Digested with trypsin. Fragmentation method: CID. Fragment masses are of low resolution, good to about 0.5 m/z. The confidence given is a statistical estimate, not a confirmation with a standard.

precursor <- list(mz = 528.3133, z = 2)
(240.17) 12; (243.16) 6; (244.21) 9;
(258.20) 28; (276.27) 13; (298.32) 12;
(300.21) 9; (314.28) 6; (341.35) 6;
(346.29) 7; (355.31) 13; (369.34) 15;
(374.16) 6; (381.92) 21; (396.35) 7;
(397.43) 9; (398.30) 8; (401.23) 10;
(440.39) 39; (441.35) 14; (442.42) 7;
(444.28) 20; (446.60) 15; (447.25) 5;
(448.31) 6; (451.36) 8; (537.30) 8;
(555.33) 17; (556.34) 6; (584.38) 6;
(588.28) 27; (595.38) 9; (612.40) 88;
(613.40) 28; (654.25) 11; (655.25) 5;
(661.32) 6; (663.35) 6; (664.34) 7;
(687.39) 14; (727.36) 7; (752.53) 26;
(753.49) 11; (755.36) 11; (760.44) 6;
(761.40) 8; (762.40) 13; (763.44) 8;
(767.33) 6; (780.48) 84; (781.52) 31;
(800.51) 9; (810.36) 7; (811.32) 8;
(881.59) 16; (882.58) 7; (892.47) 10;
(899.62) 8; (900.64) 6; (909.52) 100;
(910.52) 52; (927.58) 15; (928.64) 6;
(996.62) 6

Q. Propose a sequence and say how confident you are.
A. RVLVSGPAEK
Confidence: firm

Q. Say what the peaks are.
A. {"258.20": "y2-H2O", "276.27": "y2", "341.35": "a3", "355.31": "b7++", "369.34": "b3", "440.39": "a4", "444.28": "y4", "451.36": "b4-NH3", "537.30": "b5-H2O", "555.33": "b5", "556.34": "b5 isotope", "584.38": "a6", "588.28": "y6", "595.38": "b6-NH3", "612.40": "b6", "613.40": "b6 isotope", "687.39": "y7", "752.53": "a8", "762.40": "b8-H2O", "780.48": "b8", "781.52": "b8 isotope", "800.51": "y8", "892.47": "b9-NH3", "899.62": "y9", "909.52": "b9", "910.52": "b9 isotope"}